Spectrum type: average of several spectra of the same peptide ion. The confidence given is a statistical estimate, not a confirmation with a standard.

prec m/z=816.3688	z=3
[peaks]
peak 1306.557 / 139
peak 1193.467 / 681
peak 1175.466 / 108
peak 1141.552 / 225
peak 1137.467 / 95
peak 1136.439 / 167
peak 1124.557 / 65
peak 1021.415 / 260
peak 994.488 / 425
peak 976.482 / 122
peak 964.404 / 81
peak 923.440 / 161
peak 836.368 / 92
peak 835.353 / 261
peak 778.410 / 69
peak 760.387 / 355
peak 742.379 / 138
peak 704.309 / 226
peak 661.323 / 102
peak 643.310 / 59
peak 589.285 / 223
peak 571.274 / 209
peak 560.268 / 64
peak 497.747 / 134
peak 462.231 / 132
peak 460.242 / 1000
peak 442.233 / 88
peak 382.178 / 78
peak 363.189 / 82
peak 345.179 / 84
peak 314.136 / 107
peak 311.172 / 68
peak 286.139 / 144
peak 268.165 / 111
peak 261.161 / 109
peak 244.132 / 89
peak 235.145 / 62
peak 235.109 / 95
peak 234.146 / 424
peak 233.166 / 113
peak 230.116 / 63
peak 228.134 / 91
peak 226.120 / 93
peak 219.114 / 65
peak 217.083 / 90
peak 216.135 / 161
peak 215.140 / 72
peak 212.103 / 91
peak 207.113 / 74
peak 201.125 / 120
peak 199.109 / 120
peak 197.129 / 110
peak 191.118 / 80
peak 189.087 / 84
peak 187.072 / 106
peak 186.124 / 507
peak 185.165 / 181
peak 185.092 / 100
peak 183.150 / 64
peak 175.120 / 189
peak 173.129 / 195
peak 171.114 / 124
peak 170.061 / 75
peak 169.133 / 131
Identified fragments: 234.146 is y2+, 363.189 is y3+, 460.242 is y4+, 589.285 is y5+, 704.309 is y6+, 835.353 is y7+, 964.404 is y8+, 1021.415 is y9+, 1136.439 is y10+, 1193.467 is y11+, 1306.557 is y12+, 217.083 is b2+, 560.268 is b5+, 661.323 is b6+, 760.387 is b7+, 923.440 is b8+, 462.231 is b8++, 994.488 is b9+, 497.747 is b9++, 1141.552 is b10+, 571.274 is b10++, 216.135 is y2-H2O+, 345.179 is y3-H2O+, 442.233 is y4-H2O+, 286.139 is y5-H2O++, 1175.466 is y11-H2O+, 643.310 is b6-H2O+, 976.482 is b9-H2O+, 189.087 is a2+, 171.114 is LG internal, 173.129 is TV-CO internal, 187.072 is GE internal, 191.118 is AF-CO internal, 201.125 is TV internal, 207.113 is YA-CO internal, 212.103 is QT-H2O internal, 219.114 is AF internal, 230.116 is QT internal, 233.166 is FL-CO internal, 235.109 is YA internal, 261.161 is FL internal, 314.136 is PES internal, 382.178 is YAF internal, 235.145 is y2+ M+1, 836.368 is y7+ M+1
Sequence: DTSKQTVYAFLGDGEMDEPESK, high
PTMs: none | Chemical formula: C104H159N25O41S | Calculated monoisotopic mass: 2446.0846 Da | Order taken from the database: D1-T2, S3-Q5, S21-K22

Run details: Derived from Escherichia coli. Fragmentation by HCD.